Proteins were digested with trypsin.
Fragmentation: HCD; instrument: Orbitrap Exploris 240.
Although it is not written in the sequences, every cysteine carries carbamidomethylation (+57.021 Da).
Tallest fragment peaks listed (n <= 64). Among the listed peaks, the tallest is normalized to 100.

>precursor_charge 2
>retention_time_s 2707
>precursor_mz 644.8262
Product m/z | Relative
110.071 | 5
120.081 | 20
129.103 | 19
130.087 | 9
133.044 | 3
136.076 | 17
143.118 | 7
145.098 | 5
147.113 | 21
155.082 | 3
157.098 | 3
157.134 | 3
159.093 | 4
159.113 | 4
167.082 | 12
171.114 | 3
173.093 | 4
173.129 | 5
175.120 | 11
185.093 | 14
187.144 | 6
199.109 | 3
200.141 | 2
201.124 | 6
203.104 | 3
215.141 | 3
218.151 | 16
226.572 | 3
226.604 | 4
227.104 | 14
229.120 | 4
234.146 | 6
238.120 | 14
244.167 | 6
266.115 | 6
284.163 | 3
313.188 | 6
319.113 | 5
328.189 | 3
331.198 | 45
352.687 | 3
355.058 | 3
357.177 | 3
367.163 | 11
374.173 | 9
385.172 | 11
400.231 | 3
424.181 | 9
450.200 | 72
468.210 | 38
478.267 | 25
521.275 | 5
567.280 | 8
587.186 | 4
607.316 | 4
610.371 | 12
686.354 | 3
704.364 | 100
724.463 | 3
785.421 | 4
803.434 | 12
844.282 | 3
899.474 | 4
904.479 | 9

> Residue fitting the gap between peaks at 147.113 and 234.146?
Here the gap is 87.033, a match for serine (S) with its residue mass of 87.032.

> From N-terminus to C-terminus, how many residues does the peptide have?
Residue count: 12.

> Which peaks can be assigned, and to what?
{"y(1) +K": 147.113, "y(2) +S": 234.146, "y(3) +P": 331.198, "y(4) +F": 478.267, "y(5) +E": 607.316, "y(6) +P": 704.364, "y(6)^2": 352.687, "y(7) +V": 803.434, "y(8) +T": 904.479, "b(4)": 385.172, "y(1)-18": 129.103, "y(1)-17": 130.087, "y(3)-18": 313.188, "y(6)-18": 686.354, "y(7)-18": 785.421, "b(3)-18": 266.115, "b(4)-18": 367.163, "b(5)-18": 468.210, "b(6)-18": 567.280, "a(2)": 185.093, "a(4)": 357.177, "int(TA-28)": 145.098, "int(TA-18)": 155.082, "int(TA)": 173.093, "int(TV-28)": 173.129, "int(PE-28)": 199.109, "int(TV)": 201.124, "int(TT)": 203.104, "int(PE)": 227.104, "int(PEF)": 374.173, "immonium F": 120.081}

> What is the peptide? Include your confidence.
1. (pyro)-QTATTVPEFPSK, probability 0.99

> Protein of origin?
Protein SUPPRESSOR OF QUENCHING 1, chloroplastic (SOQ1, Q8VZ10), residues 391 to 402; the same sequence is also encoded elsewhere (other genes: 3).

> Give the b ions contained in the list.
b4.